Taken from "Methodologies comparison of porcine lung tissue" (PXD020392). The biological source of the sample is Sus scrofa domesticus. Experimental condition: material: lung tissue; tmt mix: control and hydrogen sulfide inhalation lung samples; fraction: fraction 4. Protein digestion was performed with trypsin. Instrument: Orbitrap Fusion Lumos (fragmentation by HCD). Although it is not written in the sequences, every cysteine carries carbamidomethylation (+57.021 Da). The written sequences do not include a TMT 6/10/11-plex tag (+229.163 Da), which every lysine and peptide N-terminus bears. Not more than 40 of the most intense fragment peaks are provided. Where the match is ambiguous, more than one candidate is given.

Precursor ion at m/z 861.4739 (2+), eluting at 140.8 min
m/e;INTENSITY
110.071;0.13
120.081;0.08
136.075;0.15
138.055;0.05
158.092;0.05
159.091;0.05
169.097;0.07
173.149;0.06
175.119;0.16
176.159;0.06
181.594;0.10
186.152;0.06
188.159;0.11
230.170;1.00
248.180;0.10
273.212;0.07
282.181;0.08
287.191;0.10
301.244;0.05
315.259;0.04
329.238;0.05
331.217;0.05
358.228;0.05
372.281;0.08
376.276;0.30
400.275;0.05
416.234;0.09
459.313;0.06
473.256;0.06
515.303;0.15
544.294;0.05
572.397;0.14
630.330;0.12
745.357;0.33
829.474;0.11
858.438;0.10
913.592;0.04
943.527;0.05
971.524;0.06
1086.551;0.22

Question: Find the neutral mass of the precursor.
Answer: Result 1720.933 Da; calc: (m/z − 1.00728) × 2.

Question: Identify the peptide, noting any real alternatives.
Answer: GIDDDLLDLM(+15.99)K, firm, 99%

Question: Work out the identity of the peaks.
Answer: 230.170 tag ion, 745.357 b(5), 376.276 y(1), 1086.551 b(8), 515.303 b(3), 572.397 y(3)-64, 630.330 b(4), 829.474 precursor-64(2+), 858.438 b(6), 287.191 b(1), 372.281 a(2), 971.524 b(7), 459.313 y(2)-64, 400.275 b(2), 943.527 a(7), 913.592 y(6)-64

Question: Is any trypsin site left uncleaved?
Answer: There are none.